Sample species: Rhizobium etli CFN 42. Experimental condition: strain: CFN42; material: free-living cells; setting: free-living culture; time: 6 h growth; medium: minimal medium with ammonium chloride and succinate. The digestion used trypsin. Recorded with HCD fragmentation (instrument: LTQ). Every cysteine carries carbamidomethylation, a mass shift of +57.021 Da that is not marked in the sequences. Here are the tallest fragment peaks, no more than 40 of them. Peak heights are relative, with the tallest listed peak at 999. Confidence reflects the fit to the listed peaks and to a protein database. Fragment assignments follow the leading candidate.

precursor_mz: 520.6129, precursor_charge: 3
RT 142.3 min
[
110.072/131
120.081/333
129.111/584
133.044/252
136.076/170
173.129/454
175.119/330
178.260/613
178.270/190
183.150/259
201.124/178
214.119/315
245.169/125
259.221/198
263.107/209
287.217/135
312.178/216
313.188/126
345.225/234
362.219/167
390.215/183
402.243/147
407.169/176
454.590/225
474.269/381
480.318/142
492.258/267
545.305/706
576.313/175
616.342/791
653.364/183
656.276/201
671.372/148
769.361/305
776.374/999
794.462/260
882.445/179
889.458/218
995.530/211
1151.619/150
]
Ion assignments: 175.12 -> y1 +R; 345.23 -> y3 +AV; 474.27 -> y4 +E; 545.31 -> y5 +A; 616.34 -> y6 +A; 776.37 -> y7 +C; 889.46 -> y8 +L; 214.12 -> b2 +VN; 313.19 -> b3 +V; 671.37 -> b7; 653.36 -> b7-H2O; 133.04 -> imm. C(cam)
Sequence: VNVTGSILCAAEAVR
Estimated probability: 0.99
Other possibilities: none in contention
Modified residues: only the fixed ones | Chemical formula: C65H114N20O22S | Calculated mass: 1558.8137 Da | Explained intensity: 42% | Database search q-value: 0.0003 | Species: Rhizobium etli | Order not shown by the fragments: V1-N2, T4-I7, A13-V14